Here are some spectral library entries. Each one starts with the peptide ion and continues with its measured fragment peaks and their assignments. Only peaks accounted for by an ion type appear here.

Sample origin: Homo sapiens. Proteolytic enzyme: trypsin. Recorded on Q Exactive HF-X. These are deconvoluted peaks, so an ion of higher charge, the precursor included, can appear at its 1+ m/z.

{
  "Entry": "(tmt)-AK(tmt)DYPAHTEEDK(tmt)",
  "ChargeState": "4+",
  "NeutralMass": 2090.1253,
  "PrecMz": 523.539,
  "mz": [102.055,110.072,136.076,230.171,301.208,376.277,468.783,491.304,620.347,749.391,773.494,850.438,1033.610,1076.653,1104.649,1324.745],
  "intensity": [11,64,15,100,7,25,12,9,9,8,47,7,19,19,45,5],
  "ion": ["Imm-E","Imm-H","Imm-Y","cleaved tag","b1","y1","b4^2+","y2","y3","y4","b3","y5","b5","a6","b6","b8-H2O"]
}
Probability: 0.99

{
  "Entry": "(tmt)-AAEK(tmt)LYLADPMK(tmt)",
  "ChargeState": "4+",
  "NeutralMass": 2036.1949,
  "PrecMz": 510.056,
  "mz": [104.053,136.076,230.171,301.208,372.245,376.277,501.288,507.318,604.371,858.547,943.637,971.632,1106.701,1134.696,1219.785,1247.781,1318.817,1433.845],
  "intensity": [8,38,46,6,5,62,7,56,74,63,39,100,43,84,9,23,7,27],
  "ion": ["Imm-M","Imm-Y","cleaved tag","b1","b2","y1","b3","y2","y3","b4","a5","b5","a6","b6","a7","b7","b8","b9"]
}
Probability: 0.99

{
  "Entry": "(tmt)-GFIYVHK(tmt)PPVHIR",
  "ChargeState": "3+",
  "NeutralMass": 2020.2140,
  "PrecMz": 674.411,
  "mz": [110.071,120.081,136.076,175.119,230.171,287.196,406.266,408.236,431.242,434.261,519.351,544.325,547.345,621.385,682.416,701.410,710.410,718.438,809.479,946.537,947.541,1075.697,1212.757,1275.801,1303.796,1735.034],
  "intensity": [27,6,12,43,100,15,10,7,11,25,8,6,28,14,6,18,37,84,27,6,6,18,17,21,39,8],
  "ion": ["Imm-H","Imm-F","Imm-Y","y1","cleaved tag","b1","a2","y3-NH3","PPVH internal","b2","a3","PPVHI internal","b3","y5","a4","y6-NH3","b4","y6","b5","b6","b6 iso1","y7","y8","a7","b7","y12"]
}
Probability: 0.99